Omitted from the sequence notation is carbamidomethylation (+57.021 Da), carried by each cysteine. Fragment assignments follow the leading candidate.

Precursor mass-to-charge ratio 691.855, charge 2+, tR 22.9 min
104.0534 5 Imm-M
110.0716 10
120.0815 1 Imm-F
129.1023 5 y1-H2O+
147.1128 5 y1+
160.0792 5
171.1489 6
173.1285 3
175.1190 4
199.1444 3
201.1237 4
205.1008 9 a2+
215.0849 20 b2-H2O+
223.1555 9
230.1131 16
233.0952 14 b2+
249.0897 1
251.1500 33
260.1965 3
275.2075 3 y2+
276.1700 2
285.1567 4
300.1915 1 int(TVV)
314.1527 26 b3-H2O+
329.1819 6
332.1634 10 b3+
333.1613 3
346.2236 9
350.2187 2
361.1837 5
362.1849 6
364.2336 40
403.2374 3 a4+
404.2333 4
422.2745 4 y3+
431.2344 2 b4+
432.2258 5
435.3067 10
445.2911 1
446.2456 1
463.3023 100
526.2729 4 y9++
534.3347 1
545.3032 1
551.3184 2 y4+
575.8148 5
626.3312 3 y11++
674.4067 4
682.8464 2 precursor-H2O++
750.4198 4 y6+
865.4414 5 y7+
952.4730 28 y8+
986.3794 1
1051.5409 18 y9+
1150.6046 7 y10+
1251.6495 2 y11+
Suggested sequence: MTVVSDAQEFKK
Chance of being right: 0.99
Mods: none; Molecular formula: C60H99N15O20S; Share of listed intensity explained: 37%; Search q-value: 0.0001; Species: Psylliodes chrysocephalus; Neutral mass: 1381.695 Da; Order taken from the database: A7-Q8

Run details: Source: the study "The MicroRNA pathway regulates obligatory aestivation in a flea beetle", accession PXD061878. organism=Psylliodes chrysocephalus. Experimental condition: material: whole body, adult females (pool of 4). Digestion was done with trypsin. These are HCD spectra acquired on Q Exactive.